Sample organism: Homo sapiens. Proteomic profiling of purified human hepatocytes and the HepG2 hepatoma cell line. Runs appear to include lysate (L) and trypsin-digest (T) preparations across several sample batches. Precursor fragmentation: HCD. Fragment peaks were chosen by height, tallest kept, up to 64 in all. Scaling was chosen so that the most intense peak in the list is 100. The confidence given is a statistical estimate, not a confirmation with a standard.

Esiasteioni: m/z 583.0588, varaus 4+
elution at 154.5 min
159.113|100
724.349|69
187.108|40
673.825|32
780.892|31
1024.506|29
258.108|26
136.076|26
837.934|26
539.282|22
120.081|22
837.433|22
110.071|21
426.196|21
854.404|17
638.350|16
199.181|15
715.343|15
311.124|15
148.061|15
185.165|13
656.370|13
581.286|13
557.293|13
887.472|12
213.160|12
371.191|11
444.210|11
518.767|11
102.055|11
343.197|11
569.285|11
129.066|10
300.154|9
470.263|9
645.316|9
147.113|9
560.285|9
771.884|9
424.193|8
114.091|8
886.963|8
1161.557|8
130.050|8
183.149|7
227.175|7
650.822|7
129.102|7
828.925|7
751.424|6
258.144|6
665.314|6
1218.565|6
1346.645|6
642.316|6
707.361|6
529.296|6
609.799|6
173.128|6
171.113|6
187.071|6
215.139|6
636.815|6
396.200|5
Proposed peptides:
1. SVAGEIVLITGAGHGIGRQTTYE, 0.99
PTMs: none
Bond coverage: 15 of 22
Protein: 17-beta-hydroxysteroid dehydrogenase 13 (HSD17B13, Q7Z5P4)
Position in protein: 33-55
Order taken from the database: S1-V2, G4-E5, G15-I16, G17-T21
Assignments: 102.06 immonium E | 110.07 immonium H | 129.07 internal-AG | 130.05 y1-H2O | 136.08 immonium Y | 148.06 y1 | 159.11 a2 | 171.11 internal-VA | 185.17 internal-IV-CO | 187.07 internal-GE | 187.11 b2 | 199.18 internal-LI-CO | 213.16 internal-IV | 215.14 internal-IT | 227.18 internal-LI | 258.11 internal-AGE | 258.14 b3 | 300.15 internal-GEI | 311.12 y2 | 343.20 internal-ITGA | 371.19 internal-AGEI | 426.20 b5-H2O | 444.21 b5 | 529.30 a6 | 539.28 b6-H2O | 557.29 b6 | 581.29 y10^2 | 609.80 y11^2 | 638.35 b7-H2O | 645.32 y12^2 | 665.31 y13-NH3^2 | 673.83 y13^2 | 715.34 y14-H2O^2 | 724.35 y14^2 | 771.88 y15-H2O^2 | 780.89 y15^2 | 828.93 y16-NH3^2 | 837.43 y16^2 | 837.93 y16^2 isotope | 854.40 y7 | 886.96 y17^2 | 887.47 y17^2 isotope | 1024.51 y9 | 1161.56 y10 | 1346.65 y13